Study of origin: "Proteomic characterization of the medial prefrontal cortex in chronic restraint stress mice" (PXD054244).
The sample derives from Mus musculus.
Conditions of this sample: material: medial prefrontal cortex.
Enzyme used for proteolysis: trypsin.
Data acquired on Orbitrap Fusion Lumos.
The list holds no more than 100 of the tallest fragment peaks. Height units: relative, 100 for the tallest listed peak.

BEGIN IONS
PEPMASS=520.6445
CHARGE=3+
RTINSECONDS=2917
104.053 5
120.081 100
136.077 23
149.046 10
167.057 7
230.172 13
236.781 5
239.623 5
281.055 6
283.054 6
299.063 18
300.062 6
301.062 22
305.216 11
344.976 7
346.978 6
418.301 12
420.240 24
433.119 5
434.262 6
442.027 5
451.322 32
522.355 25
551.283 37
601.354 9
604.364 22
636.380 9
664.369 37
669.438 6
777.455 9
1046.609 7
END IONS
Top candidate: [+304.2071]-DMILNFAK[+304.2071] (near certain)
Mods: a TMTpro tag on the N-terminus and a TMTpro tag on K8
Chemical formula: C59[13C]14H120N12[15N]4O18S
Bond coverage: 7 of 7
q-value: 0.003
Order taken from the database: none
Fragment annotation: 451.322 y1; 522.355 y2; 669.438 y3; 420.240 b1; 551.283 b2; 664.369 b3; 777.455 b4; 636.380 a3; 104.053 M immonium; 120.081 F immonium; 305.216 cleaved tag